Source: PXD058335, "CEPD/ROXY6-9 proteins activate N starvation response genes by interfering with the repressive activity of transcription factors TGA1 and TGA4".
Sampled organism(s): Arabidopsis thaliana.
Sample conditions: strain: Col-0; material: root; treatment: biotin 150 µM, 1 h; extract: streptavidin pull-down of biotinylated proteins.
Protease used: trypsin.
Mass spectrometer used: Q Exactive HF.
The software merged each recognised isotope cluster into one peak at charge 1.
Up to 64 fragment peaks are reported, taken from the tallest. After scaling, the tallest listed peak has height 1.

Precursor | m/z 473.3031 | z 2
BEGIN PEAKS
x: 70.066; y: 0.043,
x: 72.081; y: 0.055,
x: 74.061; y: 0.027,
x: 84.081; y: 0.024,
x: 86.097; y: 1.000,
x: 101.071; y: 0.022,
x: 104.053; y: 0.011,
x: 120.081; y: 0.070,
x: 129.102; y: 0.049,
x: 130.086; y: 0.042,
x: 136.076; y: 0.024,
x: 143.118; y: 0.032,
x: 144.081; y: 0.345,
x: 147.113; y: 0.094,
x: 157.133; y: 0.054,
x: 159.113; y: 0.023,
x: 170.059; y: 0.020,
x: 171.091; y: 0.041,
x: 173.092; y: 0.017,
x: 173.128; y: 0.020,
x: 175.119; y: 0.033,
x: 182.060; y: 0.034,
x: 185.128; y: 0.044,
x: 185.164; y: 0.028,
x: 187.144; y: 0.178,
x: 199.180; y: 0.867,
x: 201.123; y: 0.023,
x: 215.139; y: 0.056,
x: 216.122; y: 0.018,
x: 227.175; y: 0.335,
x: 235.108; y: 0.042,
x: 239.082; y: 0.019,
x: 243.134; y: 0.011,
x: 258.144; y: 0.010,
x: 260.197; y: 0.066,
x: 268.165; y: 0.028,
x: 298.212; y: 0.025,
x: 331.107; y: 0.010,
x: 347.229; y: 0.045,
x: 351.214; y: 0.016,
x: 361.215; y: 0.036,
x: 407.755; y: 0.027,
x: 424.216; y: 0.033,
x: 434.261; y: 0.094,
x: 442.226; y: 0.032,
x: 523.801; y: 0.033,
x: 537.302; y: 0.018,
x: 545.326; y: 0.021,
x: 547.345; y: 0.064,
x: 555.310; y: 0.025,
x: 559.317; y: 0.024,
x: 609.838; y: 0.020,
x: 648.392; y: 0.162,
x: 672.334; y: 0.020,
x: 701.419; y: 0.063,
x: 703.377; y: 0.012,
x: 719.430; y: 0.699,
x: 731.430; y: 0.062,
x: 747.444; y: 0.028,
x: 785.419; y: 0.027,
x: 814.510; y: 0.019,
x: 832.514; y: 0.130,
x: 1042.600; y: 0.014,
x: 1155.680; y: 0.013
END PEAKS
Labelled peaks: 147.113 (y1 +K); 260.197 (y2 +L); 347.229 (y3 +S); 434.261 (y4 +S); 547.345 (y5 +L); 648.392 (y6 +T); 719.430 (y7 +A); 832.514 (y8 +L); 227.175 (b2 +LL); 298.212 (b3 +A); 129.102 (y1-18); 130.086 (y1-17); 701.419 (y7-18); 351.214 (y7-18^2); 814.510 (y8-18); 407.755 (y8-18^2); 199.180 (a2); 157.133 (LA-28 internal); 173.092 (AT internal); 173.128 (LS-28 internal); 185.128 (LA internal); 187.144 (TL-28 internal); 201.123 (LS internal); 215.139 (TL internal); 74.061 (imm T); 84.081 (imm K-17); 86.097 (imm L/I)
First choice: LLATLSSLK (confidence 99%)
Modified residues: none
Chemical formula: C43H80N10O13
Calculated monoisotopic mass: 944.5906 Da
Precursor error: +1.1 ppm
Bond coverage: 8 of 8
Stretches of unproven order: none